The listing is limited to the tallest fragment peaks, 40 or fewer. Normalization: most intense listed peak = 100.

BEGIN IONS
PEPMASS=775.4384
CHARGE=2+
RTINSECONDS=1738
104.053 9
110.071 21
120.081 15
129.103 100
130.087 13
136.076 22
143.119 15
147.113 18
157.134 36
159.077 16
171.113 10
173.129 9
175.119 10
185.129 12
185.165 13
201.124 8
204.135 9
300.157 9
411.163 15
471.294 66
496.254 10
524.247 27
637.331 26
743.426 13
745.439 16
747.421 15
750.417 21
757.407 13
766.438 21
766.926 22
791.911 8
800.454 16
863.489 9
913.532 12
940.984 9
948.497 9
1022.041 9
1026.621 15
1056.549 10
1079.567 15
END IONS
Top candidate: ADSHLLLITDPGIGK
How sure: secure, 99%
PTMs: none
Theoretical neutral mass: 1548.8512 Da
Cleavages seen: 7 of 14
Species: Methanococcus maripaludis
Measured neutral mass: 1548.862 Da
Ion assignments: 110.071 -> imm(H), 129.103 -> y1-H2O, 130.087 -> y1-NH3, 143.119 -> GI-CO internal, 147.113 -> y1, 159.077 -> a2, 171.113 -> GI internal, 204.135 -> y2, 411.163 -> b4, 471.294 -> y5, 496.254 -> a5, 524.247 -> b5, 637.331 -> b6, 750.417 -> b7, 766.926 -> precursor-NH3(2+), 800.454 -> y8, 913.532 -> y9, 1026.621 -> y10, 1079.567 -> b10

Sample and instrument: Species listed for the study: Nitratidesulfovibrio vulgaris str. Hildenborough and Methanococcus maripaludis S2. Experimental condition: treatment: monoculture; material: whole cells; medium: CCMA medium, anaerobic, 37 °C; time: stationary phase. Digestion protease: trypsin. For these measurements the instrument was Orbitrap Exploris 480 and fragmentation was done by HCD.